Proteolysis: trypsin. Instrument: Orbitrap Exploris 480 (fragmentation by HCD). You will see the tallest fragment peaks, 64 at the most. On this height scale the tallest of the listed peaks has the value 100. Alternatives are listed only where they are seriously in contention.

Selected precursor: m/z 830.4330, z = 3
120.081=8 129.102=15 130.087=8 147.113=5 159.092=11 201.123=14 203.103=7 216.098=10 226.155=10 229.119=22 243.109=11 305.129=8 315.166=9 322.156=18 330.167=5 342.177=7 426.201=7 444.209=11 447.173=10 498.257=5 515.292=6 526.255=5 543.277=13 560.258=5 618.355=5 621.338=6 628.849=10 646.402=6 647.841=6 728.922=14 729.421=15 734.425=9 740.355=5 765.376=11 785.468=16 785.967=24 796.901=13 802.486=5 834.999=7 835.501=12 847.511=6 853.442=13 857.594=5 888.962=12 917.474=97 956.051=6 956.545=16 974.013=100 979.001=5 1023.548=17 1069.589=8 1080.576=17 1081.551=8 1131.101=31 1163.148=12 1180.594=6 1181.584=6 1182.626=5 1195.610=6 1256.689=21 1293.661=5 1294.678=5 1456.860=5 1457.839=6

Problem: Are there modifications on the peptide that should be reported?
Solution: No, there is none to report.

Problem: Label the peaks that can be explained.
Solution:
- y(7), 765.376
- y(13)^2+, 740.355
- y(14)^2+ +I, 796.901
- y(15)^2+ +I, 853.442
- y(16)^2+ +A, 888.962
- y(17)^2+ +G, 917.474
- y(18)^2+ +L, 974.013
- y(19)^2+ +V, 1023.548
- y(20)^2+ +N, 1080.576
- y(21)^2+ +T, 1131.101
- y(22)^2+ +E, 1195.610
- b(2) +VE, 229.119
- b(3) +T, 330.167
- b(4) +N, 444.209
- b(5) +V, 543.277
- b(4)-H2O, 426.201
- b(5)-NH3, 526.255
- a(2), 201.123
- internal TN, 216.098
- internal TNV, 315.166

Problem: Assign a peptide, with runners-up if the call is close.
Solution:
1. VETNVLGAIINRVTEDSSELSSR: 99%

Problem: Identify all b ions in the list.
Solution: b2, b3, b4 and b5.